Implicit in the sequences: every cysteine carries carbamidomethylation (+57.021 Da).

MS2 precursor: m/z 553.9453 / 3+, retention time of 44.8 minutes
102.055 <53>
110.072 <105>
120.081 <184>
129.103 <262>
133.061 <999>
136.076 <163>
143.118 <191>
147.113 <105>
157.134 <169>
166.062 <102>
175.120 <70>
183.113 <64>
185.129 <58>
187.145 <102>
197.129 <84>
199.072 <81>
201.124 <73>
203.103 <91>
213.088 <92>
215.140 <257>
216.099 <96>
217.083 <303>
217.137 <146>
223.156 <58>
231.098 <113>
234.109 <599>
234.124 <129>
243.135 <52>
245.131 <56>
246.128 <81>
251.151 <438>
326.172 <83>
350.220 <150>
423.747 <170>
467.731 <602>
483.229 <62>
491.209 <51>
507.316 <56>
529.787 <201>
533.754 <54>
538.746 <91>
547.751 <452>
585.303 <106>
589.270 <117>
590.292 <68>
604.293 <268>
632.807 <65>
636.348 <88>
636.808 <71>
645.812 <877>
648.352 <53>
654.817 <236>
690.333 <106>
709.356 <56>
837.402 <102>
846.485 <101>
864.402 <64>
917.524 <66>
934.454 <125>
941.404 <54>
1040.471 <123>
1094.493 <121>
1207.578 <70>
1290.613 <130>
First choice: ELTEEPDPIDAFKR
Estimated confidence: highly likely
Mods: none | Precursor mass error: -0.7 ppm | Matched intensity: 14% | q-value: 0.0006 | Precursor neutral mass: 1658.814 Da
Peaks accounted for: 175.120 (y1), 636.348 (y5), 846.485 (y7), 423.747 (y7(2+)), 529.787 (y9(2+)), 709.356 (y12(2+)), 243.135 (b2), 585.303 (y10-H2O(2+)), 326.172 (b3-H2O), 102.055 (a1), 215.140 (a2), 120.081 (immonium F)

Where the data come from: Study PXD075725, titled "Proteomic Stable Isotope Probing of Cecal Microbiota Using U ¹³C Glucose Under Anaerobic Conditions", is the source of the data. Experimental condition: organism: mouse cecal microbiota; treatment: 100% U-13C glucose labelling; medium: deoxygenated M9 medium with 0.3 g/L sodium thioglycolate; setting: anaerobic incubation. Proteins were subjected to digestion with trypsin. Instrument: Orbitrap Fusion Lumos, HCD.